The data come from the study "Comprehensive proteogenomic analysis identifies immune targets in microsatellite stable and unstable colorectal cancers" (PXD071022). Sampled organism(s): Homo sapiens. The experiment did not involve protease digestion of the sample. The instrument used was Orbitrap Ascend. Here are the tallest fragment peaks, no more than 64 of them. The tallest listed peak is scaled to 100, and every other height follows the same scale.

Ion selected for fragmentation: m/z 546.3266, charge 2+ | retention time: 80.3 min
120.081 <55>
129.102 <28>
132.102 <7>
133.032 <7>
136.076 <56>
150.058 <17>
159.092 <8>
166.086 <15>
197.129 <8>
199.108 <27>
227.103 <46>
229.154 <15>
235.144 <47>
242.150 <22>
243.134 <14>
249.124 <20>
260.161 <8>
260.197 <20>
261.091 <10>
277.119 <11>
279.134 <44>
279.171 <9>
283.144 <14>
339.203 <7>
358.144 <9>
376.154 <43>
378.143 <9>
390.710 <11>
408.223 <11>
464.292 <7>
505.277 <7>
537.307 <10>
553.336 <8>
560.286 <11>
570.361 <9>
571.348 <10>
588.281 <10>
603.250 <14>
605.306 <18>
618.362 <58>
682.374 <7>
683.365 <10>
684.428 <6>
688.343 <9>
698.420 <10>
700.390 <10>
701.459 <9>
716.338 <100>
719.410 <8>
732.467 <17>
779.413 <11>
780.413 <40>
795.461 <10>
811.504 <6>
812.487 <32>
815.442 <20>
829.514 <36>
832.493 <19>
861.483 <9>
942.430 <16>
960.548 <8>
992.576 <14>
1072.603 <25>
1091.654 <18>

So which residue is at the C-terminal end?
The residue is leucine or isoleucine (L/I).

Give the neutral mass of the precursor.
1090.639 Da; that is (m/z − 1.00728) times 2.

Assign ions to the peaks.
y1 (132.102) | y2 (260.161) | y6 (701.459) | y7 (829.514) | y8 (992.576) | b6 (719.410) | b7 (832.493) | b8 (960.548) | y2-H2O (242.150) | y2-NH3 (243.134) | y6-NH3 (684.428) | y7-H2O (811.504) | y7-NH3 (812.487) | a2 (235.144) | precursor (1091.654) | immonium Y (136.076)

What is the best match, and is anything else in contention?
1. VYQKLSIQL 99%